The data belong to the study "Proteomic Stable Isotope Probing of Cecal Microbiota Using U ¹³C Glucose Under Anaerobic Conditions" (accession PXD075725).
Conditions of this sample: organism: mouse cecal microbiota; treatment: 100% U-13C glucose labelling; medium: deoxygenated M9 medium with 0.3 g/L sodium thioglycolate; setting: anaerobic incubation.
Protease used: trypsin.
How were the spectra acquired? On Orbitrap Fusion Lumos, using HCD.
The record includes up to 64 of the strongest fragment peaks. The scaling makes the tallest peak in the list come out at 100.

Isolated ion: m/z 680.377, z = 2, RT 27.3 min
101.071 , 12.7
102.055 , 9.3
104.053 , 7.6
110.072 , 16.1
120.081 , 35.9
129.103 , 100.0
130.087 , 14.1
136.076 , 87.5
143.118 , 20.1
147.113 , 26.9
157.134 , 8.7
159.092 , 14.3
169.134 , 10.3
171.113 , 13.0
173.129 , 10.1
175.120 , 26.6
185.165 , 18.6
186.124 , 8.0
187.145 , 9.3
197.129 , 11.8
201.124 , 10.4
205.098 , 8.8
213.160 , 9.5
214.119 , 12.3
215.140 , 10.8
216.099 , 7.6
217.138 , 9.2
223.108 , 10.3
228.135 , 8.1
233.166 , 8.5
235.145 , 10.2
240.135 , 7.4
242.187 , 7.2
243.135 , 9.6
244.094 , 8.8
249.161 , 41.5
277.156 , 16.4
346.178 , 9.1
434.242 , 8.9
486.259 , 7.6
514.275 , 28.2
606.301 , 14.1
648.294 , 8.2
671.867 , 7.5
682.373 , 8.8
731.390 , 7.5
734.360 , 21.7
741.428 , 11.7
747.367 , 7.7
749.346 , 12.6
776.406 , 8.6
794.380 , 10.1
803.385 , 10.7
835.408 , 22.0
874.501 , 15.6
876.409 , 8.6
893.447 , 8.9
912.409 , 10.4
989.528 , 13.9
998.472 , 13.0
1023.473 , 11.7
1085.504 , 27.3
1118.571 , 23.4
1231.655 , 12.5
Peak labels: imm(E) (102.055); y(1)+ (175.120); b(2)+ (242.187); b(4)+ (486.259); precursor-NH3++ (671.867); y(8)+ (874.501); y(9)+ (989.528); y(10)+ (1118.571); y(11)+ (1231.655)
Rank 1: KLEDSAEIVISR (90%)
Modifications: none | Calculated mass: 1358.7405 Da | Cleavages seen: 5 of 11 | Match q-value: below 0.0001 | Order taken from the database: S5-S11